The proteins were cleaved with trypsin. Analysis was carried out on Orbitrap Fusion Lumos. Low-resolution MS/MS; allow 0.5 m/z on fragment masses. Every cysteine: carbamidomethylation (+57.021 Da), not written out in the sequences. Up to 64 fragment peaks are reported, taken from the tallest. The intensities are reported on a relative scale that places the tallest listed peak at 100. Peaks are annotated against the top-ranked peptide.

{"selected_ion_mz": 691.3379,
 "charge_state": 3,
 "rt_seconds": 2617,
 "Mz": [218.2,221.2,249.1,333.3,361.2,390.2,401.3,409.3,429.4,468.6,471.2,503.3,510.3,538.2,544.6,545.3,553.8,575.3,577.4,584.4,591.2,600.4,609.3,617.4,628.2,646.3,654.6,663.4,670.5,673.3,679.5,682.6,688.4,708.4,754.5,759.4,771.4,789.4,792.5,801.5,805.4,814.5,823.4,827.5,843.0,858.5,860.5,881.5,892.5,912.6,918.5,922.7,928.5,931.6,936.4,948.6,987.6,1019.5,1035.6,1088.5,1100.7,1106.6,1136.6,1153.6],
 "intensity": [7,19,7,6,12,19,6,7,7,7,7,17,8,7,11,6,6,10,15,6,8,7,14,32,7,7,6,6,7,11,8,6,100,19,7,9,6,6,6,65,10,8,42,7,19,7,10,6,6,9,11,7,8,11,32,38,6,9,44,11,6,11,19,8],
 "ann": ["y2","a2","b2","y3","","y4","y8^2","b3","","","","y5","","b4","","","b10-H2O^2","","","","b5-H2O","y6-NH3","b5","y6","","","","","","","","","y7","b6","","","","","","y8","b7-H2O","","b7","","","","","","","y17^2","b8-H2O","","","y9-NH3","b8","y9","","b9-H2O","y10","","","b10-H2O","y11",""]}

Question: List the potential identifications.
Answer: TFCEAVDLTSFLANIGDAK
Conf.: 99%

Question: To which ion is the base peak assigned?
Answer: Identity of m/z 688.4: y7 - the last 7 residues (ANIGDAK), charge 1+.

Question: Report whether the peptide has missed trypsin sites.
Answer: No missed sites.

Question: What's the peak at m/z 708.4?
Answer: m/z: 708.4 | Ion: b6 | Description: the first 6 residues (TFCEAV), charge 1+